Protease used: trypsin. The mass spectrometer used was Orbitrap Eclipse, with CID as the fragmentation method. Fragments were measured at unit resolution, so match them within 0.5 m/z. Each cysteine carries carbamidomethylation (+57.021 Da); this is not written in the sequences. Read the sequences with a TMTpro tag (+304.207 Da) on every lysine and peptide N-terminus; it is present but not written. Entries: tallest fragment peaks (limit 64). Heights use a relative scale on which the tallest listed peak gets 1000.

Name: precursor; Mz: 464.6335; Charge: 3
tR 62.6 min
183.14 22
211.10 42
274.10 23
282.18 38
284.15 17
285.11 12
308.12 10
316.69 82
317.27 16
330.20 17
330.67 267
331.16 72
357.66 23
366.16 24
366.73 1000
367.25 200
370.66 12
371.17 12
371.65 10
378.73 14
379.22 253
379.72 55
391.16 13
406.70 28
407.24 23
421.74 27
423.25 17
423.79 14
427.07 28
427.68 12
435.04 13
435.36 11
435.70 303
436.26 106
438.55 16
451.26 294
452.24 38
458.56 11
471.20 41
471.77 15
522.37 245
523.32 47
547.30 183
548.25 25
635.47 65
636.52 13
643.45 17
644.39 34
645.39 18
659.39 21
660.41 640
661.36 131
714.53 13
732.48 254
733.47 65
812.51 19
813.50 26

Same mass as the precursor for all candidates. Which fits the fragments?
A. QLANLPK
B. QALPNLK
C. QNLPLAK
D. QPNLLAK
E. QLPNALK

Candidate C. Matched fragment ions of the b and y series: 5 for A, 2 for B, 8 for C, 4 for D and 4 for E.

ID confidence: 0.99
Peaks accounted for: 330.67 (b3^2), 366.73 (y4^2), 379.22 (b4^2), 435.70 (b5^2), 451.26 (y1), 452.24 (y1+i), 522.37 (y2), 523.32 (y2+i), 547.30 (b2), 548.25 (b2+i), 635.47 (y3), 636.52 (y3+i), 660.41 (b3), 661.36 (b3+i), 732.48 (y4), 733.47 (y4+i)